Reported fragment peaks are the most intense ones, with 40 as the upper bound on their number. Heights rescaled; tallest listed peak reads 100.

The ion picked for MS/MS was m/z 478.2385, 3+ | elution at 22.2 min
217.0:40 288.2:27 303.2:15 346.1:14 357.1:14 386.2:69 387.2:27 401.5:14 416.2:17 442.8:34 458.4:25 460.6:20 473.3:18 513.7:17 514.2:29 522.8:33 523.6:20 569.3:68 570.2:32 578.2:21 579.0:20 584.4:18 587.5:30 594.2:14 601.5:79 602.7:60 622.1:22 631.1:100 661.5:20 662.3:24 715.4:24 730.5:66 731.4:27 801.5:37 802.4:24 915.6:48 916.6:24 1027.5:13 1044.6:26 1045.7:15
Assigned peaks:
ion	m/z
y2	303.2
y3	416.2
y5	601.5
y6	730.5
y7	801.5
y7^2	401.5
y8	915.6
y8^2	458.4
y9	1044.6
y9^2	522.8
y10^2	587.5
y11^2	631.1
y5-NH3	584.4
y9-NH3	1027.5
y6 isotope	731.4
y7 isotope	802.4
y8 isotope	916.6
y9 isotope	1045.7
Candidate sequences:
1. ATSEENAEGQIRK (prob. 99%)
Theoretical neutral mass: 1431.6954 Da
Mass error: -1.2 ppm
Bond coverage: 9 of 12
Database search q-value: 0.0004
Residues whose order the peaks leave open: A1-T2, G9-Q10, R12-K13

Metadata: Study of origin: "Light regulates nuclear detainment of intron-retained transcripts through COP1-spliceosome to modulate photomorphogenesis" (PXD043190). The sample was prepared from Arabidopsis thaliana. Sample details: genotype: DCS6 overexpression (YFP tag); treatment: immunoprecipitation bait DCS6 (YFP tag). Peptides were produced with trypsin as the protease. Data were collected with HCD fragmentation on Orbitrap Fusion. Expect fragment mass errors of up to 0.5 m/z.